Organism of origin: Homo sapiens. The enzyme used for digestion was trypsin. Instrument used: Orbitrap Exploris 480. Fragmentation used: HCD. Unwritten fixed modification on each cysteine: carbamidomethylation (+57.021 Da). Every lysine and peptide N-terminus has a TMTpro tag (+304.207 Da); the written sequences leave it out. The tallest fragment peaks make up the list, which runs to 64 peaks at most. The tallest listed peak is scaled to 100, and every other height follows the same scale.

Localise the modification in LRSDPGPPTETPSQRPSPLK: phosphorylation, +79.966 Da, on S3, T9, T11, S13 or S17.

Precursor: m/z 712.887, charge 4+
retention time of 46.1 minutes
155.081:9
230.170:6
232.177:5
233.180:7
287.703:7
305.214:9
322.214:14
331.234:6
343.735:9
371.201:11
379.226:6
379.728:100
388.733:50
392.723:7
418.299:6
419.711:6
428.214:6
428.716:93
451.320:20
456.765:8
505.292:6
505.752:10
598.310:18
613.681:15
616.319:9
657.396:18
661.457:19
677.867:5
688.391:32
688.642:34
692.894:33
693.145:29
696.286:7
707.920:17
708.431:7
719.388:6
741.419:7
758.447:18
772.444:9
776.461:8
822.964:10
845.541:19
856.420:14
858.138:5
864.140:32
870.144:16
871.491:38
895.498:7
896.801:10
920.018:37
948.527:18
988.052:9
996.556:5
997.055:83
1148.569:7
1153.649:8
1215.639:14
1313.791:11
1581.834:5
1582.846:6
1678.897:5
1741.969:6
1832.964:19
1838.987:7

The assignment to S3 agrees with b4²⁺ at 428.716, y13²⁺ at 871.491 and y16²⁺ at 997.055, while the assignment to T9 does not. ion(s): b4²⁺ at 428.716, y13²⁺ at 871.491 and y16²⁺ at 997.055 | fits: S3 | does not fit: T11. b4²⁺ at 428.716, y13²⁺ at 871.491 and y16²⁺ at 997.055 will fit S3 but will not fit S13. The site turns out to be S3: LRS(ph)DPGPPTETPSQRPSPLK.

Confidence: very strong
What each peak is: 155.081 = int(PG), 287.703 = b2²⁺, 305.214 = tag ion, 322.214 = b3-H3PO4²⁺, 331.234 = y3²⁺, 371.201 = b3²⁺, 379.728 = b4-H3PO4²⁺, 418.299 = b1, 419.711 = b4-H2O²⁺, 428.716 = b4²⁺, 451.320 = y1, 456.765 = b6-H3PO4²⁺, 505.292 = b7-H3PO4²⁺, 505.752 = b6²⁺, 613.681 = y14³⁺, 657.396 = y9²⁺, 661.457 = y3, 688.391 = p-H3PO4⁴⁺, 688.642 = p-H3PO4⁴⁺ isotope, 707.920 = y10²⁺, 719.388 = b11-H3PO4²⁺, 758.447 = b4-H3PO4, 772.444 = y11²⁺, 822.964 = y12²⁺, 845.541 = y5, 856.420 = b4, 871.491 = y13²⁺, 920.018 = y14²⁺, 948.527 = y15²⁺, 988.052 = y16-H2O²⁺, 997.055 = y16²⁺, 1313.791 = y9, 1741.969 = y13